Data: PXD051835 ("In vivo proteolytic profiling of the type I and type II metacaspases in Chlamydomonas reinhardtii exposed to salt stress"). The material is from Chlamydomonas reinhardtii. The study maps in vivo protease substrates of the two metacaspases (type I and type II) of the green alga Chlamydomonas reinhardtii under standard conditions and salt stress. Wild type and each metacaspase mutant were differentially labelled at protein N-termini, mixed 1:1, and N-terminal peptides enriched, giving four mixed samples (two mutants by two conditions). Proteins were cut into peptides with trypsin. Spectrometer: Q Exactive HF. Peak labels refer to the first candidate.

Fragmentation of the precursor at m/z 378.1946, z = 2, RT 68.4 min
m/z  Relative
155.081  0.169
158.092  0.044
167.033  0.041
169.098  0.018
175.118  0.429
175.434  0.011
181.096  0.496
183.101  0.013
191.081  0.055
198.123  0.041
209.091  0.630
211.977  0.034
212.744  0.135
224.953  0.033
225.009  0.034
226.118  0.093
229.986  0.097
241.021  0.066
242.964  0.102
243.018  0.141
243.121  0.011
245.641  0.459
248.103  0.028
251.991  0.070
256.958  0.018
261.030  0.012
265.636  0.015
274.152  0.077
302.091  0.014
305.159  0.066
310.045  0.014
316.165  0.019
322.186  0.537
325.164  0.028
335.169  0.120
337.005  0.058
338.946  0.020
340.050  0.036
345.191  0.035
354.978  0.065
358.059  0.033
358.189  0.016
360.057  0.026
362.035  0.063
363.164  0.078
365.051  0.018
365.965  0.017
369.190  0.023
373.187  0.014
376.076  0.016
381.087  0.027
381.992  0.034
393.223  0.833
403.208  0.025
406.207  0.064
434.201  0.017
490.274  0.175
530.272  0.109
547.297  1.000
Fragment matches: y1 = 175.118, y2 = 322.186, y3 = 393.223, y4 = 490.274, y4++ = 245.641, y5 = 547.297, y5++ = 274.152, b2 = 209.091, b4 = 363.164, b5 = 434.201, y1-NH3 = 158.092, y2-NH3 = 305.159, y5-NH3 = 530.272, y5-NH3++ = 265.636, b2-H2O = 191.081, b3-H2O = 248.103, a2 = 181.096, a4 = 335.169, a5 = 406.207, p-H2O++ = 369.190, int PG = 155.081, int PA = 169.098, int GPA = 226.118, int PAF = 316.165, int GPAF = 373.187
Proposed peptides:
1) [Gln->pyro-Glu]-QPGPAFR [0.98]
PTMs: cyclisation to pyroglutamate on the N-terminus
Calculated mass: 754.3762 Da
Intensity explained: 80%
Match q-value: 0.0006
Source protein: Ubiquinol oxidase (AOX1, O65000)
Precursor neutral mass: 754.375 Da
Stretches of unproven order: Q1-P2